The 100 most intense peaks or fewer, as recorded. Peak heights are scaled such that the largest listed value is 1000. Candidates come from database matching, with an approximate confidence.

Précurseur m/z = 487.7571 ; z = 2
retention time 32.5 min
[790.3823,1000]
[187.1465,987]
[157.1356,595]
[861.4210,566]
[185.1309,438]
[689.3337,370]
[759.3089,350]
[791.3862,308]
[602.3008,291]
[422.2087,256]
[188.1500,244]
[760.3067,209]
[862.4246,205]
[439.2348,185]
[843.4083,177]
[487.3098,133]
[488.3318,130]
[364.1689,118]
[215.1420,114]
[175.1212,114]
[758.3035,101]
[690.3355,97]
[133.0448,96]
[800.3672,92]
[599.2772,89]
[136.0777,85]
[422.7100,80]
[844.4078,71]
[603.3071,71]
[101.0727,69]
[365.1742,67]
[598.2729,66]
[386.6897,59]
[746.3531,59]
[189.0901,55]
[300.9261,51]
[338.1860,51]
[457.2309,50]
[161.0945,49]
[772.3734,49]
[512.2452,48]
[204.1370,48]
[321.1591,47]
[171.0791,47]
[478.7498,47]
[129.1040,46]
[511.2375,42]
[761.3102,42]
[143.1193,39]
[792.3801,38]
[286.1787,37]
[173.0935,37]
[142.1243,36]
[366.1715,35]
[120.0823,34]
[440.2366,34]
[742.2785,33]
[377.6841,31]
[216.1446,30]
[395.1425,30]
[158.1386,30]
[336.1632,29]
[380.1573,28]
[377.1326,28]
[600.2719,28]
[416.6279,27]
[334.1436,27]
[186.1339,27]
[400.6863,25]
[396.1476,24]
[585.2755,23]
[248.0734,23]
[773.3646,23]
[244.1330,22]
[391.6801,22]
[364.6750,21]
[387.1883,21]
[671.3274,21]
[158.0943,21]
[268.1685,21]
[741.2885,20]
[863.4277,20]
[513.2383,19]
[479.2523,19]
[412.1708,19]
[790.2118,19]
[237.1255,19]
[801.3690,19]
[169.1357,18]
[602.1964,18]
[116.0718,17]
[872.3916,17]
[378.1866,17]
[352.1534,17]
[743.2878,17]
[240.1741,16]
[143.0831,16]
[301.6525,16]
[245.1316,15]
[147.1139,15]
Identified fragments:
175.1212 y1
338.1860 y2
439.2348 y3
602.3008 y4
301.6525 y4^2
689.3337 y5
790.3823 y6
861.4210 y7
185.1309 b2
286.1787 b3
158.0943 y1-NH3
321.1591 y2-NH3
422.2087 y3-NH3
585.2755 y4-NH3
671.3274 y5-H2O
336.1632 y5-H2O^2
772.3734 y6-H2O
386.6897 y6-H2O^2
843.4083 y7-H2O
268.1685 b3-H2O
157.1356 a2
478.7498 prec-H2O^2
161.0945 int TS-CO
171.0791 int TS-H2O
173.0935 int AT
189.0901 int TS
334.1436 int TSY-H2O
352.1534 int TSY
136.0777 Y immonium
158.1386 a2 iso1
186.1339 b2 iso1
387.1883 y6-H2O^2 iso1
440.2366 y3 iso1
479.2523 prec-H2O^2 iso1
603.3071 y4 iso1
690.3355 y5 iso1
791.3862 y6 iso1
844.4078 y7-H2O iso1
862.4246 y7 iso1
863.4277 y7 iso2
Matches:
* IATSYTYR [0.99]
Calculated monoisotopic mass: 973.4869 Da | Precursor error: +13.1 ppm | Matched intensity: 57% | Protein match: Adenylosuccinate synthetase (purA, A0A9Q3XTU7) | Taxon: Leuconostoc gasicomitatum | Measured neutral mass: 973.500 Da | Order not fixed by the main ion series: none

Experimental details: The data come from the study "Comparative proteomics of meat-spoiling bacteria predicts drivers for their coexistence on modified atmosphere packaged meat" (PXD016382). Recorded for this sample: material: bacterial cells; medium: meat simulation medium; time: exponential growth phase. The peptides come from proteins digested with trypsin. Precursors were fragmented using HCD; instrument: Q Exactive HF-X.